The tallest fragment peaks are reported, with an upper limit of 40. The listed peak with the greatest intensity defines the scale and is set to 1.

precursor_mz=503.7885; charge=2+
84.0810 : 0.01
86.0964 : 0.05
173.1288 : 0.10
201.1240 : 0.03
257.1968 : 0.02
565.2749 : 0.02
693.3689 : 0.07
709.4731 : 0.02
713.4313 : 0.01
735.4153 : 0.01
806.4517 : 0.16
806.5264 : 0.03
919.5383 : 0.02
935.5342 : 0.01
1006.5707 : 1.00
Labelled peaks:
mz,ion
565.2749,y5+
693.3689,y6+ +K
806.4517,y7+ +L
919.5383,y8+ +L
201.1240,b2+ +SL
713.4313,b6+
173.1288,a2+
1006.5707,parent+
84.0810,immonium K-NH3
86.0964,immonium L/I
Candidate peptides:
1) SLLKRDFGA | very high, 99%
Formula: C45H75N13O13
Calculated mass: 1005.5607 Da
Bonds covered: 5 of 8
From protein: Probable ATP-dependent RNA helicase DDX5 (DDX5, P17844)
Location: 520-528
Taxon: Homo sapiens
Neutral mass: 1005.562 Da

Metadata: The sample was obtained from Homo sapiens. The sample: run type: fraction series; strain: SK-N-MC expressing HLA-A*02:01; material: cells; health: Ewing sarcoma; treatment: untreated; extract: HLA class I peptides (bb7.2 immunoprecipitation); fraction: 8. The samples were not digested with a protease. Acquisition was done on Orbitrap Fusion.